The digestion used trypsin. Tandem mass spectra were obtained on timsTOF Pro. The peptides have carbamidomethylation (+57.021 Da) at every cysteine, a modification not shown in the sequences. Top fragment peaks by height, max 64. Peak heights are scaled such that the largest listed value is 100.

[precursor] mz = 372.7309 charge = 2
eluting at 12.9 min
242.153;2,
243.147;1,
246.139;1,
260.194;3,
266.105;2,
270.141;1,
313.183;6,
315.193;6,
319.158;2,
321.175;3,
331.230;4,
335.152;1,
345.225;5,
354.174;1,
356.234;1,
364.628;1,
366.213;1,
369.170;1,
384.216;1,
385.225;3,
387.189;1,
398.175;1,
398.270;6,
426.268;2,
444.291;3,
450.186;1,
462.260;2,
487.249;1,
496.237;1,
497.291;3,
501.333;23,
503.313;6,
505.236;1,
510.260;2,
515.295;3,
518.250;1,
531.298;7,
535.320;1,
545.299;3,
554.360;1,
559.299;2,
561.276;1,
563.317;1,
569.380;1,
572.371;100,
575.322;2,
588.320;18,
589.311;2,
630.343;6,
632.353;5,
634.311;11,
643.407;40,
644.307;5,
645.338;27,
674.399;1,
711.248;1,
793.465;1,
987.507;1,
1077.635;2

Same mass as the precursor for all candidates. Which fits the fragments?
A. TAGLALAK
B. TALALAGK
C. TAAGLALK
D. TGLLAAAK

Option C. b and y ions matched in the spectrum: 3 for A, 2 for B, 5 for C and 1 for D.

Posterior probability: 0.98
Assigned peaks: 260.194 (y2); 331.230 (y3); 501.333 (y5); 572.371 (y6); 643.407 (y7); 313.183 (int. AAGL)